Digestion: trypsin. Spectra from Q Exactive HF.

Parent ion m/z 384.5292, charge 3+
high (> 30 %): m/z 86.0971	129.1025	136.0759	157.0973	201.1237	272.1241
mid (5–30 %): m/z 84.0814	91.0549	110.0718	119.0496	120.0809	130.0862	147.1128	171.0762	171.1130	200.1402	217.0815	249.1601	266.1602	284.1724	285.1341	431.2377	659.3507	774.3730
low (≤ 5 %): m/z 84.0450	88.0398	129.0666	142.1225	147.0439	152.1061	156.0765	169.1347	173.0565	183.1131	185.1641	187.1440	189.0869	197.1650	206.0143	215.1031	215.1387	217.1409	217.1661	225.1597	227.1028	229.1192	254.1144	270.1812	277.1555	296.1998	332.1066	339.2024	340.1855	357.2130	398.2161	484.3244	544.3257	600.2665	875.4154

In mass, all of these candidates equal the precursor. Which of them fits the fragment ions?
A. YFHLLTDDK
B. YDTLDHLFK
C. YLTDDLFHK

C: YLTDDLFHK.

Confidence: 0.99
Peak labels:
86.0971,Imm-L/I
136.0759,Imm-Y
129.1025,y1-H2O
201.1237,int. DL-CO
84.0814,Imm-K-NH3
249.1601,a2
110.0718,Imm-H
284.1724,y2
285.1341,int. FH
431.2377,y3
774.3730,y6
120.0809,Imm-F
659.3507,y5
266.1602,y2-H2O
130.0862,y1-NH3
147.1128,y1
217.0815,int. TD
544.3257,y4
88.0398,Imm-D
875.4154,y7
277.1555,b2
229.1192,int. DL
187.1440,int. LT-CO
189.0869,int. TD-CO
332.1066,int. TDD
215.1387,int. LT
398.2161,int. LFH